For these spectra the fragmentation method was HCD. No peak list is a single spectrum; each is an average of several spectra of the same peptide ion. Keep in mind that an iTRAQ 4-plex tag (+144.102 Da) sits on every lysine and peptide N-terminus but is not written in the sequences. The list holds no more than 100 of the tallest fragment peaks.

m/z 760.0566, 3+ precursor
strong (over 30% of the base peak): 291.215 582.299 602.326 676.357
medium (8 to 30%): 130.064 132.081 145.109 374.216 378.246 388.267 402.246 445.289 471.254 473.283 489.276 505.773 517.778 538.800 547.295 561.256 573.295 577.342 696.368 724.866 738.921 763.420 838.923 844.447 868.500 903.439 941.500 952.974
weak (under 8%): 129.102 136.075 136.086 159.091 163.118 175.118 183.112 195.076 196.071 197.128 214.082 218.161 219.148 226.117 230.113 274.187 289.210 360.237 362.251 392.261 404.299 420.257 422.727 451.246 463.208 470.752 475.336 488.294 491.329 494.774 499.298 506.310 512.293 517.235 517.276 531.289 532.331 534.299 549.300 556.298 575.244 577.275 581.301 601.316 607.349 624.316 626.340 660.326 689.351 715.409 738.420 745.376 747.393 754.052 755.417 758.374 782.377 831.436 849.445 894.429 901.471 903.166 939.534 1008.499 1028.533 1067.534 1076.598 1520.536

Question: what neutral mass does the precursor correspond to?
2277.148 Da, obtained as 3 × (m/z − 1.00728).

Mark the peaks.
291.215 = y1 | 378.246 = y2 | 506.310 = y3 | 577.342 = y4 | 763.420 = y5 | 517.778 = y7++ | 582.299 = y8++ | 689.351 = y10++ | 724.866 = y11++ | 782.377 = y12++ | 838.923 = y13++ | 903.439 = y14++ | 952.974 = y15++ | 374.216 = b2 | 473.283 = b3 | 602.326 = b4 | 715.409 = b5 | 901.471 = b7 | 758.374 = b12++ | 274.187 = y1-NH3 | 360.237 = y2-H2O | 488.294 = y3-H2O | 489.276 = y3-NH3 | 573.295 = y8-H2O++ | 894.429 = y14-H2O++ | 1008.499 = y16-NH3++ | 218.161 = a1 | 445.289 = a3 | 754.052 = prec-H2O+++ | 159.091 = imm W | 145.109 = tag ion

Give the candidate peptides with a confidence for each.
TQVEIDAVDERDWAQSK (firm)